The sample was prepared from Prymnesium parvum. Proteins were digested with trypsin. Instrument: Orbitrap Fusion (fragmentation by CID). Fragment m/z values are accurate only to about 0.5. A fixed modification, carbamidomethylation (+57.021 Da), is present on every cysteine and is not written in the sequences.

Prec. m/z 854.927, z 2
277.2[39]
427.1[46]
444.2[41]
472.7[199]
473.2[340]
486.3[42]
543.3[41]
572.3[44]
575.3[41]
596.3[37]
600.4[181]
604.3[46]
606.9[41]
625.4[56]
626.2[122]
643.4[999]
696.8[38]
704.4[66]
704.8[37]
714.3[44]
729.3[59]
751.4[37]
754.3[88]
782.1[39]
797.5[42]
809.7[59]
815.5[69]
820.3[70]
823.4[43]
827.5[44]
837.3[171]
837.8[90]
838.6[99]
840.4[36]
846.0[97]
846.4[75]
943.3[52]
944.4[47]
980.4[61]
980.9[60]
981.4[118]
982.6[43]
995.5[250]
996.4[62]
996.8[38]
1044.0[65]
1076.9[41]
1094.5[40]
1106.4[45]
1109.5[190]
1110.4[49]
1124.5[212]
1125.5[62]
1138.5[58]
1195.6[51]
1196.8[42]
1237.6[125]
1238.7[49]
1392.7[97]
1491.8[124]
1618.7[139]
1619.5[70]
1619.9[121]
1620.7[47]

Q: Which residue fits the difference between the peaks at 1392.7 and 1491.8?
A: The gap amounts to 99.1; the matching residue is valine (V) at residue mass 99.1.

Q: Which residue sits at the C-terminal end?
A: The residue is lysine (K).

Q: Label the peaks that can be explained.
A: 543.3 y5, 600.4 y6 +G, 729.3 y7 +E, 995.5 y9 +HE, 1124.5 y10 +E, 1237.6 y11 +L, 704.4 y13(2+) +GL, 754.3 y14(2+) +V, 714.3 b7, 980.4 b9 +HE, 1109.5 b10 +E, 1392.7 b13 +GPE, 1491.8 b14 +V, 840.4 y8-H2O, 846.0 p-H2O(2+), 996.4 y9 iso1, 1110.4 b10 iso1, 1125.5 y10 iso1, 1238.7 y11 iso1

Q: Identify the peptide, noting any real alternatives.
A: {"AMVGLLEHEEGPEVAK": "99%"}

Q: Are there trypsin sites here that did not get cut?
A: No missed cleavages.

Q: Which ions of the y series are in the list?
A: y5, y6, y7, y9, y10, y11, y13 and y14.

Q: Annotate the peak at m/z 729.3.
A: The peak at m/z 729.3 is assigned to y7, which represents the last 7 residues (EGPEVAK), charge 1+.